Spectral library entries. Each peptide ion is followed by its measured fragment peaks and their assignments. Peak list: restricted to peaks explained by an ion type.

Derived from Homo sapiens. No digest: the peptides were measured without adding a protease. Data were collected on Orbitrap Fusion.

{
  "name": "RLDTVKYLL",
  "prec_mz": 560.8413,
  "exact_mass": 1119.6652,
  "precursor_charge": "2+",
  "msms": [[1120.6753,999,"prec"],[713.4314,85,"b_6"],[858.4869,63,"b_7-H2O"],[876.4965,63,"b_7"],[136.0762,50,"imm(Y)"],[86.0966,46,"imm(L/I)"],[989.5806,43,"b_8"],[961.5844,42,"a_8"],[585.3376,40,"b_5"],[84.0808,31,"imm(K-NH3)"],[385.2213,28,"b_3"],[557.3422,20,"a_5"],[848.5002,18,"a_7"],[486.2681,18,"b_4"]]
}
Reliability: confident, 99%

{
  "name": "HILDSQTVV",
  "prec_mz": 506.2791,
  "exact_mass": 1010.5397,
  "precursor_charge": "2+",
  "msms": [[777.3893,999,"b_7-H2O"],[876.4584,896,"b_8-H2O"],[795.4001,716,"b_7"],[894.4655,295,"b_8"],[251.1507,216,"b_2"],[223.1553,200,"a_2"],[694.3524,175,"b_6"],[86.0962,151,"imm(L/I)"],[110.0711,141,"imm(H)"],[479.2625,137,"b_4"],[566.2966,89,"b_5"],[84.0431,88,"imm(Q-NH3)"],[346.2240,86,"b_3-H2O"],[118.0863,79,"y_1"],[217.1552,78,"y_2"],[101.0708,70,"imm(Q)"]]
}
Reliability: confident, 99%

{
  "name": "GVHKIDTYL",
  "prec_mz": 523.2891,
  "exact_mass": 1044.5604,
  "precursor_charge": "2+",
  "msms": [[1045.5685,999,"prec"],[136.0753,74,"imm(Y)"],[889.4791,65,"y_7"],[914.4736,64,"b_8"],[86.0960,61,"imm(L/I)"],[129.1021,54,"a_2"],[886.4783,52,"a_8"],[110.0710,51,"imm(H)"],[132.1014,24,"y_1"],[294.1562,24,"b_3"],[751.4106,23,"b_7"],[84.0805,21,"imm(K-NH3)"],[896.4639,15,"b_8-H2O"],[266.1609,14,"a_3"],[733.4000,14,"b_7-H2O"],[276.1454,13,"b_3-H2O"],[650.3627,13,"b_6"]]
}
Reliability: confident, 99%